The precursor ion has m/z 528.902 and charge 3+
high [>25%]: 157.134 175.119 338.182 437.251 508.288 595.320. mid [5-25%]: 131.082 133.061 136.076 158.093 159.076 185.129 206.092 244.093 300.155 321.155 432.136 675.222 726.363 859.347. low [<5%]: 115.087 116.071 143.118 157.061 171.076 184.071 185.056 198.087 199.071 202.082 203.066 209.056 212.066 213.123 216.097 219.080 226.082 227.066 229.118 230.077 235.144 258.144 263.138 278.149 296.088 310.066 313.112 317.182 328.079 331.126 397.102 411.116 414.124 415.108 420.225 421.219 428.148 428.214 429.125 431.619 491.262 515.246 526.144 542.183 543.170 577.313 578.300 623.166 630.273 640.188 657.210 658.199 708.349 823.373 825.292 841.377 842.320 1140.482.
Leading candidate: ALDQSDNDMSAVYR - 0.99
Calculated mass: 1583.6886 Da | Bond coverage: 11 of 13 | Observed mass: 1583.684 Da | Order taken from the database: A1-L2, N7-D8
Ion assignments: y1 (175.119), y2 (338.182), y3 (437.251), y4 (508.288), y5 (595.320), y6 (726.363), b2 (185.129), b3 (300.155), b4 (428.214), b5 (515.246), b6 (630.273), b8 (859.347), y1-NH3 (158.093), y2-NH3 (321.155), y3-NH3 (420.225), y4-NH3 (491.262), y5-H2O (577.313), y6-H2O (708.349), y7-H2O (823.373), b8-NH3 (842.320), a2 (157.134), int. SA-CO (131.082), int. SA (159.076), int. SD-H2O (185.056), int. QS-H2O (198.087), int. DN-CO (202.082), int. SD (203.066), int. QS (216.097), int. MS (219.080), int. LD (229.118), int. DN (230.077), int. VY-CO (235.144), int. DQ (244.093), int. SAV (258.144), int. VY (263.138), int. DQS-H2O (313.112), int. DQS (331.126), int. SDND (432.136), imm. Y (136.076)

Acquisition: Organism of origin: Homo sapiens. The protein sample was treated with trypsin for digestion. Peptides were fragmented with HCD.